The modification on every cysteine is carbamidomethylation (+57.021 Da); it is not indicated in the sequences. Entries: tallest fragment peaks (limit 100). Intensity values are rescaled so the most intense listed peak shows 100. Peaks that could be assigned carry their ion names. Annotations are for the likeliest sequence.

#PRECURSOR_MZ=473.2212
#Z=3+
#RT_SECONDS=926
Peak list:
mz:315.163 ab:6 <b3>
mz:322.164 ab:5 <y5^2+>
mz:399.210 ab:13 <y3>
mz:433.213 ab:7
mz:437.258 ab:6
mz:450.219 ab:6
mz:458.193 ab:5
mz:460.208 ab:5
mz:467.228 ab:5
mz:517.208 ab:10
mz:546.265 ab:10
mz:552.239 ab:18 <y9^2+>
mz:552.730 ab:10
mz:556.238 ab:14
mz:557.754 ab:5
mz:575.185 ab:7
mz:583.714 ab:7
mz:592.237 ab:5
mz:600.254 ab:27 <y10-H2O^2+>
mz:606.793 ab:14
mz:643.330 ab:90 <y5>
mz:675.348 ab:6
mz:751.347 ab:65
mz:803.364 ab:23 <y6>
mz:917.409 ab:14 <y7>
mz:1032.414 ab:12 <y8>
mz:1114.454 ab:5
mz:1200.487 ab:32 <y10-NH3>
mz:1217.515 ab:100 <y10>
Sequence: SINADNCPFSHR
Confidence in the match: 90%
PTMs: only the fixed ones; Elemental formula: C58H88N20O20S; Theoretical neutral mass: 1416.6204 Da; Mass error: +15.0 ppm; Share of listed intensity explained: 64%; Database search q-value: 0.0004; Order taken from the database: S1-I2, P8-F9, S10-R12

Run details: The sample under study is from Pythium sp. PV So7. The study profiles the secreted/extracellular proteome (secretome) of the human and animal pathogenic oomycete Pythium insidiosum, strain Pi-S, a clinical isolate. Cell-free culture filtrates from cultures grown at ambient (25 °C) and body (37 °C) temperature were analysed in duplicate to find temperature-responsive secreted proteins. Recorded for this sample: strain: Pi-S; material: cell-free culture filtrate; medium: Sabouraud dextrose broth; time: 7 days; treatment: 37 °C (body temperature). Digestion of the proteins employed trypsin. Instrument | Bruker Daltonics micrOTOF series.